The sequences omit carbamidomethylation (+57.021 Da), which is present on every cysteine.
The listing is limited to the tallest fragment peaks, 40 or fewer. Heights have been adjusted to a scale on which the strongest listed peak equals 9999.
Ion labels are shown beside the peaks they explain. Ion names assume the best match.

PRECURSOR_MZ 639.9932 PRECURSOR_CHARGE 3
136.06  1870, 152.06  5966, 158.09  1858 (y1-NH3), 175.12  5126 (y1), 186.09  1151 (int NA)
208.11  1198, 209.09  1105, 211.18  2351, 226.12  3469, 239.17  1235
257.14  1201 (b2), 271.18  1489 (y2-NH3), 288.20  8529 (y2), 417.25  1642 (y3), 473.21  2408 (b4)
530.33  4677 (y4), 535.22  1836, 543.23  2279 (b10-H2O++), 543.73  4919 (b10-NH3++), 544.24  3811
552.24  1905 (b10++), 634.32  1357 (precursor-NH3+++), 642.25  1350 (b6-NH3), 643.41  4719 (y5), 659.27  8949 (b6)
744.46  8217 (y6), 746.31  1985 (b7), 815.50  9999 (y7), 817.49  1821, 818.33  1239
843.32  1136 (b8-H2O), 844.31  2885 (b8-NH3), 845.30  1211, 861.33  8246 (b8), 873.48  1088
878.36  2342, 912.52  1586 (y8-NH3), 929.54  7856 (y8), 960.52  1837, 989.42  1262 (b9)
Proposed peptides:
  (carb)-GRSEADSDKNATILELR [99%]
Mods: carbamylation on the N-terminus
Elemental formula: C77H132N26O31
Monoisotopic mass: 1916.9552 Da
Matched intensity: 75%
Bond coverage: 13 of 16
From protein: Desmoplakin (DSP, P15924)
Location: 1737-1753
Organism: Homo sapiens

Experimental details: The sample is from Homo sapiens. Proteolysis was carried out with trypsin. For these spectra the fragmentation method was HCD.